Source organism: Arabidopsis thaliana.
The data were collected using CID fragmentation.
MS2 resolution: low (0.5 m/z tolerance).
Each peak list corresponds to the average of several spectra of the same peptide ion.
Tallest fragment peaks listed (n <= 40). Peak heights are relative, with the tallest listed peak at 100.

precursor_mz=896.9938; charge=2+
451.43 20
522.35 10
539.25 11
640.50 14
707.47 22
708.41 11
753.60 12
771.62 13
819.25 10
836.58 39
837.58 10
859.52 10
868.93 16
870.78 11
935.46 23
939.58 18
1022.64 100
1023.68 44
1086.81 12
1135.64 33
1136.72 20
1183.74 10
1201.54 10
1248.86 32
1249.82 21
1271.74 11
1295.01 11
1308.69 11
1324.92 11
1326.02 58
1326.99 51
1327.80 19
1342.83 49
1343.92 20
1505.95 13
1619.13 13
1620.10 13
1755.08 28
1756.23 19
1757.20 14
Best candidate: TSLSGVLISVENAAYLR
Estimated confidence: 99%
Other contenders: none
Elemental formula: C79H133N21O26; Backbone bonds with an ion: 9 of 16; Order not shown by the fragments: T1-V6, S9-V10, N12-A13
Peak labels: {"1022.64": "y9", "1342.83": "b14", "1023.68": "y9+i", "836.58": "y7", "1135.64": "y10", "1248.86": "y11", "707.47": "y6", "1249.82": "y11+i", "1343.92": "b14+i", "451.43": "y3", "1136.72": "y10+i", "640.50": "b7-H2O", "1619.13": "b16", "1620.10": "b16+i", "1505.95": "b15", "771.62": "b8", "753.60": "b8-H2O", "1086.81": "b11", "1324.92": "b14-H2O", "1271.74": "b13", "708.41": "y6+i", "837.58": "y7+i", "522.35": "y4", "1183.74": "b12-NH3"}